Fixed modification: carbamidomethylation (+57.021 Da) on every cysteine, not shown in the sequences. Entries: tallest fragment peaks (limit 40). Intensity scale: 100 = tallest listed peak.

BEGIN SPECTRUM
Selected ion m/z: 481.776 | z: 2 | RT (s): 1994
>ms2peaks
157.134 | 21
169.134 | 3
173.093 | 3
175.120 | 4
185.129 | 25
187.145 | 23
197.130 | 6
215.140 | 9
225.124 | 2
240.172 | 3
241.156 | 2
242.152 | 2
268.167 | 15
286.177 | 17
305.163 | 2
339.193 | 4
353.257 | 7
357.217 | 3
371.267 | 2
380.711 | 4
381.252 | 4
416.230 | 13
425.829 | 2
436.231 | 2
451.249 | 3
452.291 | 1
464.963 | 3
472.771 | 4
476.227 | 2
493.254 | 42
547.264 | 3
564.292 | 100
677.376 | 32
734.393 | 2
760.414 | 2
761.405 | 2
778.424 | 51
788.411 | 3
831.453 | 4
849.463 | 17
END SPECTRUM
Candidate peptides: {"LATLAGNFR": "very high"}
Modifications: none; Calculated monoisotopic mass: 961.5345 Da; Cleavages seen: 7 of 8; Protein: Diacylglycerol O-acyltransferase 2 (DGAT2, Q96PD7); Protein positions: 192-200; Neutral mass: 961.537 Da
Fragment matches: {"157.134": "a2", "173.093": "internal AT", "175.120": "y1", "185.129": "b2", "187.145": "internal TL-CO", "197.130": "internal TL-H2O", "215.140": "internal TL", "242.152": "internal LAG", "268.167": "b3-H2O", "286.177": "b3", "305.163": "y2-NH3", "339.193": "y6(2+)", "357.217": "internal ATLA", "380.711": "y7-H2O(2+)", "381.252": "b4-H2O", "416.230": "y8-H2O(2+)", "436.231": "y3", "452.291": "b5-H2O", "472.771": "precursor-H2O(2+)", "476.227": "y4-NH3", "493.254": "y4", "547.264": "y5-NH3", "564.292": "y5", "677.376": "y6", "760.414": "y7-H2O", "761.405": "y7-NH3", "778.424": "y7", "831.453": "y8-H2O", "849.463": "y8"}

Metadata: Origin (species): Homo sapiens. Fragmented by HCD.